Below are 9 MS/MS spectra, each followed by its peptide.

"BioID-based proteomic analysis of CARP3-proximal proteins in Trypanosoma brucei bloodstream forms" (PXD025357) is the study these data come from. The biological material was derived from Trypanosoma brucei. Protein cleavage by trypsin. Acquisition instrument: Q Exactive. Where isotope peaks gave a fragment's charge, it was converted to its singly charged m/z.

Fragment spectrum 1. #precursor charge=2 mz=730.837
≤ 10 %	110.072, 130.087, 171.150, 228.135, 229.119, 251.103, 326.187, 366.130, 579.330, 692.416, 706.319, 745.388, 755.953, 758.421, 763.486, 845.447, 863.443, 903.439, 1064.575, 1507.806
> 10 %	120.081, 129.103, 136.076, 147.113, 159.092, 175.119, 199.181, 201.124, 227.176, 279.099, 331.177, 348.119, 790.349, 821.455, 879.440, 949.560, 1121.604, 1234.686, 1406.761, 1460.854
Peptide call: DIAEELGGEWADR, probability 90%
Mods: none
Elemental formula: C62H93N17O24
Cleavages seen: 4 of 12
Organism: Trypanosoma brucei
Peak labels:
m/z 159.092: imm W
m/z 175.119: y1
m/z 201.124: a2
m/z 229.119: b2
m/z 790.349: y7
m/z 903.439: y8

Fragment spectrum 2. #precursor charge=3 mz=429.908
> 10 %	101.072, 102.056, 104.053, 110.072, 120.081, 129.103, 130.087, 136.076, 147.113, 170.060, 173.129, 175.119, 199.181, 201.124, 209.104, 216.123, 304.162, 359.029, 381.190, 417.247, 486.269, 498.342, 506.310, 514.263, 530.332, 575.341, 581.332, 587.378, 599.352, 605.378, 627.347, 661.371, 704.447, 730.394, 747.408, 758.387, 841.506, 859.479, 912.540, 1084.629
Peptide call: VREELMLLER, probability 99%
Mods: none
Elemental formula: C55H98N16O17S
Cleavages seen: 6 of 9
Organism: Trypanosoma brucei
Peak labels:
m/z 102.056: imm E
m/z 104.053: imm M
m/z 175.119: y1
m/z 304.162: y2
m/z 417.247: y3
m/z 486.269: a4
m/z 514.263: b4
m/z 530.332: y4
m/z 599.352: a5
m/z 627.347: b5
m/z 661.371: y5
m/z 730.394: a6
m/z 758.387: b6

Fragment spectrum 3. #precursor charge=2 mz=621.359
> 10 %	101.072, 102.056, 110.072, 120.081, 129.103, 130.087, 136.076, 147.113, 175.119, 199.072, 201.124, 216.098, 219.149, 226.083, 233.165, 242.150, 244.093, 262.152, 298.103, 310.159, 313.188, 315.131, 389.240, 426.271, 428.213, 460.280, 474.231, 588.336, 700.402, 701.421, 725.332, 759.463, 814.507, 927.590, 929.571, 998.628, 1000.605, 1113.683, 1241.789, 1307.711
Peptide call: NEALLLQALEK, probability 99%
Mods: none
Elemental formula: C55H96N14O18
Cleavages seen: 8 of 10
Organism: Trypanosoma brucei
Peak labels:
m/z 101.072: imm Q
m/z 102.056: imm E
m/z 129.103: y1-H2O
m/z 130.087: y1-NH3
m/z 147.113: y1
m/z 216.098: a2
m/z 226.083: b2-H2O
m/z 242.150: int. LQ
m/z 244.093: b2
m/z 298.103: b3-NH3
m/z 313.188: int. LQA
m/z 315.131: b3
m/z 389.240: y3
m/z 426.271: int. LLQA
m/z 428.213: b4
m/z 460.280: y4
m/z 588.336: y5
m/z 701.421: y6
m/z 814.507: y7
m/z 927.590: y8
m/z 998.628: y9

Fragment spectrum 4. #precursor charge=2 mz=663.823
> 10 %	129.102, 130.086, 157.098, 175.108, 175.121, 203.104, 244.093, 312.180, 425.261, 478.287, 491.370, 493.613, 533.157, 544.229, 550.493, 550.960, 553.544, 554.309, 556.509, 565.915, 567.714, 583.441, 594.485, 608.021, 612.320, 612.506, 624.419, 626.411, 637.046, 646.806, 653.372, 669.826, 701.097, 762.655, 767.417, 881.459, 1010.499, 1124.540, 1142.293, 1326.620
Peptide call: TTNENNVELHR, probability 99%
Mods: none
Elemental formula: C53H87N19O21
Cleavages seen: 9 of 10
Organism: Trypanosoma brucei
Peak labels:
m/z 175.108: a2
m/z 175.121: y1
m/z 203.104: b2
m/z 312.180: y2
m/z 425.261: y3
m/z 554.309: y4
m/z 653.372: y5
m/z 767.417: y6
m/z 881.459: y7
m/z 1010.499: y8
m/z 1124.540: y9

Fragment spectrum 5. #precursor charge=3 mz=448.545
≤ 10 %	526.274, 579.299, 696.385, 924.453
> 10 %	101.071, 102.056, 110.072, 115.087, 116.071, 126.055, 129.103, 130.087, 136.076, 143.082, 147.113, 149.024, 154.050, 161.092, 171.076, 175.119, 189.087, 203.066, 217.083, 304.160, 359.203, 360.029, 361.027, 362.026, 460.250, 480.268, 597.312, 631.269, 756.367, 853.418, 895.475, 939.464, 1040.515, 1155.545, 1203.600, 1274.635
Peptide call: TSDTNEVHTPSR, probability 99%
Mods: none
Elemental formula: C53H86N18O23
Cleavages seen: 8 of 11
Organism: Trypanosoma brucei
Peak labels:
m/z 102.056: imm E
m/z 110.072: imm H
m/z 161.092: a2
m/z 171.076: b2-H2O
m/z 175.119: y1
m/z 189.087: b2
m/z 359.203: y3
m/z 460.250: y4
m/z 579.299: y5-H2O
m/z 597.312: y5
m/z 696.385: y6
m/z 939.464: y8
m/z 1040.515: y9
m/z 1155.545: y10

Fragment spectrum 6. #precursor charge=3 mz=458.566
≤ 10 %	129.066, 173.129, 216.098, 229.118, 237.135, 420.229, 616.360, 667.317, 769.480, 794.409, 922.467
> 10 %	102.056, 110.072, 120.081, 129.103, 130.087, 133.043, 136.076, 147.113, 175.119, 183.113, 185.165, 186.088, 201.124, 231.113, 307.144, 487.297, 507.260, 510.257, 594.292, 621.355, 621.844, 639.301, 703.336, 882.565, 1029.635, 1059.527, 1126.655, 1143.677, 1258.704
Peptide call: TNVHQSLSSLC[Carbamidomethyl]K, probability 99%
Mods: carbamidomethylation on C11
Elemental formula: C56H96N18O20S
Cleavages seen: 10 of 11
Organism: Trypanosoma brucei
Peak labels:
m/z 110.072: imm H
m/z 129.103: y1-H2O
m/z 130.087: y1-NH3
m/z 133.043: imm C(cam)
m/z 147.113: y1
m/z 216.098: b2
m/z 307.144: y2
m/z 420.229: y3
m/z 507.260: y4
m/z 594.292: y5
m/z 667.317: b6
m/z 794.409: y7
m/z 922.467: y8
m/z 1059.527: y9

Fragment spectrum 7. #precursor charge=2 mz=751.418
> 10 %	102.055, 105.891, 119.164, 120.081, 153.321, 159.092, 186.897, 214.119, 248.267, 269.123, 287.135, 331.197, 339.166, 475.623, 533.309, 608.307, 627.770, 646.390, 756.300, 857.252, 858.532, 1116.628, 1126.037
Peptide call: ATNVEEVLLSWIK, probability 90%
Mods: none
Elemental formula: C69H112N16O21
Cleavages seen: 5 of 12
Organism: Trypanosoma brucei
Peak labels:
m/z 102.055: imm E
m/z 159.092: imm W
m/z 214.119: int. NV
m/z 269.123: b3-H2O
m/z 287.135: b3
m/z 533.309: y4
m/z 646.390: y5
m/z 858.532: y7
m/z 1116.628: y9

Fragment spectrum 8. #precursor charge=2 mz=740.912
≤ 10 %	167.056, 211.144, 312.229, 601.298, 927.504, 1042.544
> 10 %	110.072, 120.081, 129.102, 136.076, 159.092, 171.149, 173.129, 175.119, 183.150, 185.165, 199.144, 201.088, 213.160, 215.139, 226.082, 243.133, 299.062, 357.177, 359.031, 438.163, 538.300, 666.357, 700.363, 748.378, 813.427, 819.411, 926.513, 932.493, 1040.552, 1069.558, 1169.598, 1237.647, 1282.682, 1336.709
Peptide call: VVLENLFQTYVR, probability 99%
Mods: none
Elemental formula: C69H109N17O19
Cleavages seen: 8 of 11
Organism: Trypanosoma brucei
Peak labels:
m/z 120.081: imm F
m/z 136.076: imm Y
m/z 171.149: a2
m/z 175.119: y1
m/z 185.165: int. VL-CO
m/z 199.144: b2
m/z 213.160: int. VL
m/z 215.139: int. LE-CO
m/z 243.133: int. LE
m/z 312.229: b3
m/z 357.177: int. LEN
m/z 538.300: y4
m/z 666.357: y5
m/z 813.427: y6
m/z 926.513: y7
m/z 1040.552: y8
m/z 1169.598: y9
m/z 1282.682: y10

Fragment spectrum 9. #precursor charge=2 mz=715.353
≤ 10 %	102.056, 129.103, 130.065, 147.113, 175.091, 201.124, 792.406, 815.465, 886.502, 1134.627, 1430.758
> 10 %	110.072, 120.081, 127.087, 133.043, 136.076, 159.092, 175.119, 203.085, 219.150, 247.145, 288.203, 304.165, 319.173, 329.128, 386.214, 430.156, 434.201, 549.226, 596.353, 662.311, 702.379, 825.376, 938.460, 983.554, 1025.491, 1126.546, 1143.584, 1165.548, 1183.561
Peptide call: FVGTSLYIDDSGR, probability 99%
Mods: none
Elemental formula: C63H96N16O22
Cleavages seen: 10 of 12
Organism: Trypanosoma brucei
Peak labels:
m/z 120.081: imm F
m/z 136.076: imm Y
m/z 175.119: y1
m/z 201.124: int. SL
m/z 219.150: a2
m/z 247.145: b2
m/z 304.165: b3
m/z 319.173: y3
m/z 434.201: y4
m/z 549.226: y5
m/z 662.311: y6
m/z 825.376: y7
m/z 938.460: y8
m/z 1025.491: y9
m/z 1126.546: y10
m/z 1165.548: y11-H2O
m/z 1183.561: y11